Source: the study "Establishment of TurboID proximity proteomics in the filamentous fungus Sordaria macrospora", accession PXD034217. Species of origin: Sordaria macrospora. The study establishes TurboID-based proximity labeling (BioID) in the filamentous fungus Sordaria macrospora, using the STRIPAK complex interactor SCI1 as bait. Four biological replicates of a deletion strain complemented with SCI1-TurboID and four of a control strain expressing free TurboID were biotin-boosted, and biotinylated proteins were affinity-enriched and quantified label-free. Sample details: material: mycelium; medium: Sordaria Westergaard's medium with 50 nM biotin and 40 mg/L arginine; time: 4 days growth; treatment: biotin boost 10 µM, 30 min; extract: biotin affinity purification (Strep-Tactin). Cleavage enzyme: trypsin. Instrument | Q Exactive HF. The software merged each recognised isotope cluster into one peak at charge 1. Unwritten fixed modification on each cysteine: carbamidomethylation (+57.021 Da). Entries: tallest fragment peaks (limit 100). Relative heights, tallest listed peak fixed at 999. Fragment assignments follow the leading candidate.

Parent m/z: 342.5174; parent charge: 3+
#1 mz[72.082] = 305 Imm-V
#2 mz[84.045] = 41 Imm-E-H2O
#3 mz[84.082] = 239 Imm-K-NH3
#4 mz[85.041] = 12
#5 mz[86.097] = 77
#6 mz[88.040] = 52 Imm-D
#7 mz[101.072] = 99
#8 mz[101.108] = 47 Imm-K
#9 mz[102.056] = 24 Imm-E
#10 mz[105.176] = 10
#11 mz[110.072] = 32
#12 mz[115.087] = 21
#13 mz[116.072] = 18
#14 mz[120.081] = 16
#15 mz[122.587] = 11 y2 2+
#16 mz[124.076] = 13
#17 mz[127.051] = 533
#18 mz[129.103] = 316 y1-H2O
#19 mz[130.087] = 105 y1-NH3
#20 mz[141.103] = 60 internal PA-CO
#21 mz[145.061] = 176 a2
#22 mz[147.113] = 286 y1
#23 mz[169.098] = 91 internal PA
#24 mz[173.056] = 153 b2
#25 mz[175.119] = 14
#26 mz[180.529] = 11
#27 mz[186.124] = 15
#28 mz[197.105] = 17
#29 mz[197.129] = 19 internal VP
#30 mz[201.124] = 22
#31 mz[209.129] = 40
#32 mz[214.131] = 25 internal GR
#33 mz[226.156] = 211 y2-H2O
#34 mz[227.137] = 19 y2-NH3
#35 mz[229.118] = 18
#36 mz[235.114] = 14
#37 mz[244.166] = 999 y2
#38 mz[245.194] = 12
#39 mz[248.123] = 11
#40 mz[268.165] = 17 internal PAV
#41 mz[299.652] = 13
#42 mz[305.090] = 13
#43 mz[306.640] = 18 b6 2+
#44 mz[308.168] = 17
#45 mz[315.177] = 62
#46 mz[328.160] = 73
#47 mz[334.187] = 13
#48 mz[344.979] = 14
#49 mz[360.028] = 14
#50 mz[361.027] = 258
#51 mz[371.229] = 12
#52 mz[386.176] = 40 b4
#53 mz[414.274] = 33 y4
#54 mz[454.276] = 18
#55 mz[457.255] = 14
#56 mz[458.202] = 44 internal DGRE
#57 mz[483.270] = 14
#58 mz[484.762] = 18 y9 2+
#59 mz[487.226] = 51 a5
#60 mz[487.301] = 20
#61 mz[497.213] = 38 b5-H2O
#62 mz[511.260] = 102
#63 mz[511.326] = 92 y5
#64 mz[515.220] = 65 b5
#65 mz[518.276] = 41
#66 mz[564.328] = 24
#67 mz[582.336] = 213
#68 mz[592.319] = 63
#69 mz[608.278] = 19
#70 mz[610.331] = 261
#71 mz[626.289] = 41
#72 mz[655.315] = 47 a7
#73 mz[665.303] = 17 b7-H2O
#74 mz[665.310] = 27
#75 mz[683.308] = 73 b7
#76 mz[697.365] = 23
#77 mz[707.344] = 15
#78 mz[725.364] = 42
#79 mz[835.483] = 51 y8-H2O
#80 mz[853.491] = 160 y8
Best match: GDGREPAVPK
Chance of being right: 99%
PTMs: none
Chemical formula: C43H72N14O15
Monoisotopic mass: 1024.5302 Da
Mass error: +0.2 ppm
Bonds covered: 8 of 9
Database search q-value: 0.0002
Protein match: PRO11 (pro11, A0A8S8ZGG8)
Location: 322-331
Precursor neutral mass: 1024.530 Da